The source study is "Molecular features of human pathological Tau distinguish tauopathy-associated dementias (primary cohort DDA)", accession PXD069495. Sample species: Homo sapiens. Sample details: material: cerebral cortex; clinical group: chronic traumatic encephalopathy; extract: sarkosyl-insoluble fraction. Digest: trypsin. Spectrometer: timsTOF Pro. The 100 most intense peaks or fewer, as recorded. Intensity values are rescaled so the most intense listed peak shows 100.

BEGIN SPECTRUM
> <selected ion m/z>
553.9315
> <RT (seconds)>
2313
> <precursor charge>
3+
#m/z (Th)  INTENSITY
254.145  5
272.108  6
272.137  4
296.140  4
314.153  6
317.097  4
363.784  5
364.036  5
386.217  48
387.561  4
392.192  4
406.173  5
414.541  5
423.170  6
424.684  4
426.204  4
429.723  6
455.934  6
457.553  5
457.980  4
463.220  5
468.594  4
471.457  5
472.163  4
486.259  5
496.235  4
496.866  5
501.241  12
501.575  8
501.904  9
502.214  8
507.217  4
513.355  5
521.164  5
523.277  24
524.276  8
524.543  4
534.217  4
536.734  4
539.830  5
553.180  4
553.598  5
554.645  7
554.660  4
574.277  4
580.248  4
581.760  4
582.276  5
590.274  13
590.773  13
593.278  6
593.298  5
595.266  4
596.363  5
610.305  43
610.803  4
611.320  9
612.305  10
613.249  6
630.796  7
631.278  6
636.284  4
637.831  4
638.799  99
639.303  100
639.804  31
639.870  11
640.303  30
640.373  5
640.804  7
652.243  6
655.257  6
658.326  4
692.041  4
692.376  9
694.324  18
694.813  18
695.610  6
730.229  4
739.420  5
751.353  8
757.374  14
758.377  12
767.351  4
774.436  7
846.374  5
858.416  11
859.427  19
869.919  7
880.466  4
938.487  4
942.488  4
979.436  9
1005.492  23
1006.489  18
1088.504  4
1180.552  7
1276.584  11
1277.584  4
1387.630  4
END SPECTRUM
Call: SAPQPC[+71.0371]FTFSHPNR
Confidence: 99%
Lower-ranked matches: nothing close
Mods: propionamide on C6
Precursor error: +6.2 ppm
Explained intensity: 58%
Cleavages seen: 9 of 13
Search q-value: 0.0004
Protein's organism: Homo sapiens
Residues whose order the peaks leave open: S1-A2, P3-Q4, P12-R14
Peak identities: y10^2 iso1 = 639.303; y10^2 = 638.799; y3 = 386.217; y5 = 610.305; y10^2 iso2 = 639.804; y10^2 iso3 = 640.303; y4 = 523.277; y8 = 1005.492; y11-NH3^2 = 694.324; y8 iso1 = 1006.489; y6 = 757.374; y9^2 = 590.274; y9^2 iso1 = 590.773; y6 iso1 = 758.377; y12^3 = 501.241; y7 = 858.416; y10 = 1276.584; y12^2 = 751.353; y4 iso1 = 524.276; y12^3 iso1 = 501.575; y7^2 = 429.723; y5-NH3 = 593.278; internal C[+71.0371]FT = 423.170; y11-NH3 = 1387.630; y2-NH3 = 272.137; y9-NH3^2 = 581.760; y10 iso1 = 1277.584